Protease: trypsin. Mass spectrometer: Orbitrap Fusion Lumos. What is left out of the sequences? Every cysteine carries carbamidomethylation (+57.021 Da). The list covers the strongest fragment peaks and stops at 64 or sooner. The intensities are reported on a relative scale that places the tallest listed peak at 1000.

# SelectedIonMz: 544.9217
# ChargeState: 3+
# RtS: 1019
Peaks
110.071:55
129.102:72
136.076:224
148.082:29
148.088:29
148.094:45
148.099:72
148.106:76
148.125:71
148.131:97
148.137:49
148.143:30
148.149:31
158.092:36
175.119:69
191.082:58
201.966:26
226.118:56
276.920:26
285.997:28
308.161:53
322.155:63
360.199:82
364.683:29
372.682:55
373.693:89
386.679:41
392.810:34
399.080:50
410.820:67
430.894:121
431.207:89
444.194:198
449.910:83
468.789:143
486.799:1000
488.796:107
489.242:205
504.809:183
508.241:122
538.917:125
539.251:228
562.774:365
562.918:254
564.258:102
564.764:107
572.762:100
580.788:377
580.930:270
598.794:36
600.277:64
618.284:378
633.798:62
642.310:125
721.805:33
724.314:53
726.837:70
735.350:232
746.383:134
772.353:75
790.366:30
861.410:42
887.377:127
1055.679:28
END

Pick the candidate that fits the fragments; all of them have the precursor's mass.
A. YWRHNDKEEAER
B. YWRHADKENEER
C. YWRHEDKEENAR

(C)
Looking at matched b and y ions, we get 5 for A, 5 for B and 18 for C.

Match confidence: firm
What each peak is: 110.071 is imm(H); 136.076 is imm(Y); 158.092 is y1-NH3; 175.119 is y1; 322.155 is b4 2+; 360.199 is y3; 373.693 is y6 2+; 386.679 is b5 2+; 431.207 is y7 2+; 444.194 is b6 2+; 489.242 is y4; 508.241 is b7 2+; 538.917 is precursor-H2O 3+; 539.251 is precursor-NH3 3+; 564.258 is y9 2+; 564.764 is y9 2+ M+1; 572.762 is b8 2+; 600.277 is y5-H2O; 618.284 is y5; 633.798 is y10-NH3 2+; 642.310 is y10 2+; 726.837 is y11-NH3 2+; 735.350 is y11 2+; 746.383 is y6; 772.353 is b5; 861.410 is y7; 887.377 is b6